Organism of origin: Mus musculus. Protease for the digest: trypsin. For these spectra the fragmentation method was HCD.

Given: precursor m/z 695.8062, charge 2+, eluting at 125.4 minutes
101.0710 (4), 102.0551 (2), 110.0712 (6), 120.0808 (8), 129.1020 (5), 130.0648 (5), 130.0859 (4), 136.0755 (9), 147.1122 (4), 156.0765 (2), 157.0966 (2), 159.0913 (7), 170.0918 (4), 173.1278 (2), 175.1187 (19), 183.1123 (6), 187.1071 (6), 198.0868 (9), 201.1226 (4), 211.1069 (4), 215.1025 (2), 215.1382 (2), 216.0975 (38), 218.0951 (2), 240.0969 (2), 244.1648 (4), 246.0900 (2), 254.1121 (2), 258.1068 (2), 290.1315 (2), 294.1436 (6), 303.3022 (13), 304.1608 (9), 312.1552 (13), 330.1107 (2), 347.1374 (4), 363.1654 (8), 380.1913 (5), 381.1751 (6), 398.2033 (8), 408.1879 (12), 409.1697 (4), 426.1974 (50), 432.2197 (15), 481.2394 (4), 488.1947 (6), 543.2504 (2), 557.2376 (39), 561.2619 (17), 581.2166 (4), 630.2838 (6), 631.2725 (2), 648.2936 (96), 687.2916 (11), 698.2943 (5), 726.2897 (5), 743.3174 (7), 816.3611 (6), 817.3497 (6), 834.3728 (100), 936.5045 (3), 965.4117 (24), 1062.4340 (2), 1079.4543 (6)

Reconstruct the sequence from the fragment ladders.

Precursor (2+) at m/z 695.8062: neutral mass 1389.598 Da.

y ladder from the C-terminus, baseline water + proton = 19.018:
y1 175.1187: +156.1009 = R
y2 304.1608: +129.0421 = E
y3 432.2197: +128.0589 = Q
y4 561.2619: +129.0422 = E
y5 648.2936: +87.0317 = S
y6 834.3728: +186.0792 = W
y7 965.4117: +131.0389 = M
y8 1079.4543: +114.0426 = N
Final y -> MH+: 311.15 = a gap, not read here

The b ladder begins at 1.007 (a proton) and is read from the N-terminus:
b? 211.1069: +210.0996 = a gap, not read here
b? 312.1552: +101.0483 = T
b? 426.1974: +114.0422 = N
b? 557.2376: +131.0402 = M
b? 743.3174: +186.0798 = W

Sequence with mass gaps: [210.0996]TNMWSEQER.

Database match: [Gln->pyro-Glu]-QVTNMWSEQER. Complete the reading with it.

210.0996: [Gln->pyro-Glu]-QV, 210.100 by calculation
Whole peptide: calculated 1389.598 Da, measured 1389.598.

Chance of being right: 0.99
Matched peaks:
  175.1187 y1
  304.1608 y2
  432.2197 y3
  561.2619 y4
  648.2936 y5
  834.3728 y6
  965.4117 y7
  1079.4543 y8
  211.1069 b2
  312.1552 b3
  426.1974 b4
  557.2376 b5
  743.3174 b6
  543.2504 y4-H2O
  630.2838 y5-H2O
  631.2725 y5-NH3
  816.3611 y6-H2O
  817.3497 y6-NH3
  1062.4340 y8-NH3
  294.1436 b3-H2O
  408.1879 b4-H2O
  409.1697 b4-NH3
  726.2897 b6-NH3
  183.1123 a2
  398.2033 a4
  687.2916 precursor-NH3²⁺
  173.1278 int VT-CO
  198.0868 int TN-H2O
  201.1226 int VT
  216.0975 int TN
  218.0951 int NM-CO
  240.0969 int EQ-H2O
  246.0900 int NM
  258.1068 int EQ
  347.1374 int TNM
  101.0710 imm(Q)
  102.0551 imm(E)
  159.0913 imm(W)